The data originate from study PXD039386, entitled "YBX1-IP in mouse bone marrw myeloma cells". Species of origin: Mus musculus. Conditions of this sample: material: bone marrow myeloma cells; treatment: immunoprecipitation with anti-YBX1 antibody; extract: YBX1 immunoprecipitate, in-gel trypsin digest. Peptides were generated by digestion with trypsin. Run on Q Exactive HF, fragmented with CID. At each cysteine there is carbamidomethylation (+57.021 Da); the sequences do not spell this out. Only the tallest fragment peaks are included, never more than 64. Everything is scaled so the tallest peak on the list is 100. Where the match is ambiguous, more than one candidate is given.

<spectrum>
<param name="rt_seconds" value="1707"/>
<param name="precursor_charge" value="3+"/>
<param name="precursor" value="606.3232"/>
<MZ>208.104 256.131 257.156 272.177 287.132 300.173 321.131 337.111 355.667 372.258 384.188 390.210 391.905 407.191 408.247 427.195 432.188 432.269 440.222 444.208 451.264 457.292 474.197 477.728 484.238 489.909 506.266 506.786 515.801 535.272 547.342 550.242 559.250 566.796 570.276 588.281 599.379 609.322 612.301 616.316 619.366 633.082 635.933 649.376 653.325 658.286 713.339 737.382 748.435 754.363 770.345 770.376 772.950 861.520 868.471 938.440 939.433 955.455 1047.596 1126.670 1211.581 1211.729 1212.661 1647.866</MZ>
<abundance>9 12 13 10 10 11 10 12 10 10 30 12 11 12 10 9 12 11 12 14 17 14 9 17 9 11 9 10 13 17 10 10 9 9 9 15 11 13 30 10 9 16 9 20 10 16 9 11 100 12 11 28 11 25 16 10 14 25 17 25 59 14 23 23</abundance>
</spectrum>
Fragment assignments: 748.435 (y6) | 384.188 (b4) | 612.301 (b6) | 770.376 (b8) | 861.520 (y7) | 649.376 (y5) | 1047.596 (y8) | 444.208 (SQID internal) | 939.433 (b9-17) | 256.131 (b3) | 938.440 (b9-18) | 372.258 (y3)
Candidates: {"PASQIDSAWIVYNKPK": 0.99}
PTMs: none; Explained intensity: 31%; From protein: Anaphase-promoting complex subunit 1 (Anapc1, P53995); Residues the ladder does not order: P1-S3, I5-D6, S7-A8, Y12-N13, K14-K16